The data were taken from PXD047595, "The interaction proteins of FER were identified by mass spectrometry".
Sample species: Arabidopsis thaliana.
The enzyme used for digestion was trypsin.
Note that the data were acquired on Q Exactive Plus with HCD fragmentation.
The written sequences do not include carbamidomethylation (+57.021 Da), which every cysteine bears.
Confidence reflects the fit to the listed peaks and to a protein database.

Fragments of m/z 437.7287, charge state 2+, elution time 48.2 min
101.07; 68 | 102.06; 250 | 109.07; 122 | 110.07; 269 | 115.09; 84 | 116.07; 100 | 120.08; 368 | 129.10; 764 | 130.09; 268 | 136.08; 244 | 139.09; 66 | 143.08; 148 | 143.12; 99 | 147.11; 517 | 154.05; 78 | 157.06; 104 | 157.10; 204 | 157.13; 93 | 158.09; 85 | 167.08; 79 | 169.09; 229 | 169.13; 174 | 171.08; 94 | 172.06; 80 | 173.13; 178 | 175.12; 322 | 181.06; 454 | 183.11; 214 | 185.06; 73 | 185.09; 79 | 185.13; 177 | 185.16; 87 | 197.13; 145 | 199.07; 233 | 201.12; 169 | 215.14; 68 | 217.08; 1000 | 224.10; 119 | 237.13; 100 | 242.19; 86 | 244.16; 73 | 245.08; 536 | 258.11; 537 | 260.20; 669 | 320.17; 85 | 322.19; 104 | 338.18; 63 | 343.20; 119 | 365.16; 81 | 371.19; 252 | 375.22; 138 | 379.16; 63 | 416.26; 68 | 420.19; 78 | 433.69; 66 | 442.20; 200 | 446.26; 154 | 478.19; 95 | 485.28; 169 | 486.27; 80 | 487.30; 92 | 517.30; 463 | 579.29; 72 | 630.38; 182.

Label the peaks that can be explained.
147.11: y1 +K, 260.20: y2 +L, 375.22: y3 +D, 446.26: y4 +A, 517.30: y5 +A, 630.38: y6 +I, 245.08: b2 +DE, 129.10: y1-18, 130.09: y1-17, 242.19: y2-18, 217.08: a2, 258.11: internal AAD, 371.19: internal IAAD, 102.06: imm(E)

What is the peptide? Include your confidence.
  DEIAADLK: 0.99

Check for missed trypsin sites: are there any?
No missed sites.